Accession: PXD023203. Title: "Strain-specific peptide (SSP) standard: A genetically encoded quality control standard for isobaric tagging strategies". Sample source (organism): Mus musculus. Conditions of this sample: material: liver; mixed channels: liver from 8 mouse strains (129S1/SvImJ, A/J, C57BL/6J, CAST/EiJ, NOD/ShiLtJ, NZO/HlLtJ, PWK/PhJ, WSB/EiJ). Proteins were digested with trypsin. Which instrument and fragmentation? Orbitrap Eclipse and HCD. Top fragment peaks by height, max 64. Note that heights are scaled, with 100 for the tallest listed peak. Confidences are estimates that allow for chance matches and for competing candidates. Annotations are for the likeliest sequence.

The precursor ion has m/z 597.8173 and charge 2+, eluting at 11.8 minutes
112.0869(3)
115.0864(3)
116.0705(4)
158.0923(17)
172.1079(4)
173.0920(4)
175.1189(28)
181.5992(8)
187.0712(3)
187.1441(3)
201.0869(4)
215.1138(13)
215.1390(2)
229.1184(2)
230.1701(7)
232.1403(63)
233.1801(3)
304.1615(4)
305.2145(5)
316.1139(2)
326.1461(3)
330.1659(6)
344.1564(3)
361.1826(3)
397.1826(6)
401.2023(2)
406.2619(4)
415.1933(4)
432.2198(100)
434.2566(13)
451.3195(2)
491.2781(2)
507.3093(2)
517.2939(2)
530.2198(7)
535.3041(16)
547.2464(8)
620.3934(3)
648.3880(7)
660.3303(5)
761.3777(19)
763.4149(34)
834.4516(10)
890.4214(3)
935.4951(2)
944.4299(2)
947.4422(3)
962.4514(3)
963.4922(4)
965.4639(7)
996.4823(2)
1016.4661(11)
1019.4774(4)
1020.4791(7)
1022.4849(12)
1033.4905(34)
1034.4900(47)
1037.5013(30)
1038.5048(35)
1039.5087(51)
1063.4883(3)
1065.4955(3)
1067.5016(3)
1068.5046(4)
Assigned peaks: 175.1189 = y(1) | 232.1403 = y(2) | 361.1826 = y(3) | 432.2198 = y(4) | 547.2464 = y(5) | 660.3303 = y(6) | 761.3777 = y(7) | 434.2566 = b(1) | 535.3041 = b(2) | 648.3880 = b(3) | 763.4149 = b(4) | 834.4516 = b(5) | 963.4922 = b(6) | 158.0923 = y(1)-17 | 215.1138 = y(2)-17 | 344.1564 = y(3)-17 | 415.1933 = y(4)-17 | 530.2198 = y(5)-17 | 517.2939 = b(2)-18 | 406.2619 = a(1) | 507.3093 = a(2) | 620.3934 = a(3) | 935.4951 = a(6) | 173.0920 = int AE-28 | 187.0712 = int DA | 187.1441 = int TI-28 | 201.0869 = int AE | 215.1390 = int TI | 229.1184 = int ID | 316.1139 = int DAE | 330.1659 = int TID | 401.2023 = int TIDA | 112.0869 = immonium R-17 | 305.2145 = intact tag
Match: (tmtpro)-ETIDAEGR - 0.99
Mods: a TMTpro tag on the N-terminus
Theoretical neutral mass: 1193.6213 Da
Explained intensity: 56%
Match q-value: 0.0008
Measured neutral mass: 1193.620 Da
Residues the ladder does not order: none